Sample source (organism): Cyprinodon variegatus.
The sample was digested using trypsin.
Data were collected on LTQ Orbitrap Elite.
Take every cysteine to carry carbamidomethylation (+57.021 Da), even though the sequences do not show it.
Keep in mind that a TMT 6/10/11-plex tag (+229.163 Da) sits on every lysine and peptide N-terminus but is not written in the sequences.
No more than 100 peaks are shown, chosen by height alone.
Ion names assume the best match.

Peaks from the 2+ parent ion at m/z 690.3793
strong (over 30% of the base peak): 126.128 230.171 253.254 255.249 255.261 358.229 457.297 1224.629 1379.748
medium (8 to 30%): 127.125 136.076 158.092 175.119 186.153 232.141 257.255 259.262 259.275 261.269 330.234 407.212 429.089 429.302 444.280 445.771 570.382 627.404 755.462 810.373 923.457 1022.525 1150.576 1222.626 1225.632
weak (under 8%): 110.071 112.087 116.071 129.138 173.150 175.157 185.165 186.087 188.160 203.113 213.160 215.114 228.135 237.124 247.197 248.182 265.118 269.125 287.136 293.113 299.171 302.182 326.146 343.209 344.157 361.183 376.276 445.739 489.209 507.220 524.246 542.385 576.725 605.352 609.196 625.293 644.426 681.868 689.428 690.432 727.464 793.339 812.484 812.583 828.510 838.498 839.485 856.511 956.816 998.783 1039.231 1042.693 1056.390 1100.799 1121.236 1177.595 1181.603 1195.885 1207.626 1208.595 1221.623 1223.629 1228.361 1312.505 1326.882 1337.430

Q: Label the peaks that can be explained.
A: R-NH3 immonium (112.09) | reporter (126.13) | reporter (127.13) | reporter (129.14) | Y immonium (136.08) | y1-NH3 (158.09) | y1 (175.12) | y2-NH3 (215.11) | cleaved tag (230.17) | y2 (232.14) | int(GQT-H2O) (269.13) | int(GQT) (287.14) | int(IGQ) (299.17) | a1 (330.23) | y3-NH3 (344.16) | b1 (358.23) | y3 (361.18) | a2 (429.30) | b2 (457.30) | y4-NH3 (507.22) | y4 (524.25) | a3 (542.39) | b3 (570.38) | y5 (625.29) | b4 (627.40) | p-NH3++ (681.87) | a5 (727.46) | b5 (755.46) | y7 (810.37) | a6 (828.51) | b6-H2O (838.50) | b6-NH3 (839.49) | b6 (856.51) | y8 (923.46) | y9 (1022.53) | p (1379.75)

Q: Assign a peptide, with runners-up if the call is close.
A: QVIGQTYEGR
Reliability: 0.99